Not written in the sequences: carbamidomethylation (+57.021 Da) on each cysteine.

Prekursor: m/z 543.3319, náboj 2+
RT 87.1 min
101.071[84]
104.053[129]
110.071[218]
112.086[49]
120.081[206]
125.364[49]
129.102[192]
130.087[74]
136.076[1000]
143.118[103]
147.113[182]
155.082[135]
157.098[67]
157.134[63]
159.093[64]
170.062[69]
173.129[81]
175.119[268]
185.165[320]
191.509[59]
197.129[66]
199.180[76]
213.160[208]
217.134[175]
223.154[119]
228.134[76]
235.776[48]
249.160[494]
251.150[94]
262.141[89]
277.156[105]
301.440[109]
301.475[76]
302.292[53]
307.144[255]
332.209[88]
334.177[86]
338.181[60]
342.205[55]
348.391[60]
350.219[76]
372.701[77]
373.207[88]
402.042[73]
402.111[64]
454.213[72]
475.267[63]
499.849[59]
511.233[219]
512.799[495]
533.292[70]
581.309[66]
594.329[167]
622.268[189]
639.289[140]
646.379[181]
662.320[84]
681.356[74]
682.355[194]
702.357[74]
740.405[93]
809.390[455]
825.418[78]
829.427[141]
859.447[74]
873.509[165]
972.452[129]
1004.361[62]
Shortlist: {"LVVQISAIDK": "90%"}
Mods: none; Calculated monoisotopic mass: 1084.6492 Da; Bonds covered: 5 of 9; Measured neutral mass: 1084.649 Da
Marked peaks: 185.165: a2 | 213.160: b2 | 129.102: y1-H2O | 147.113: y1 | 646.379: y6 | 873.509: y8 | 262.141: y2 | 101.071: Imm-Q | 130.087: y1-NH3 | 533.292: y5

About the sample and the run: Source organism: Sus scrofa domesticus. The protein sample was treated with trypsin for digestion. Acquisition: HCD on Q Exactive HF.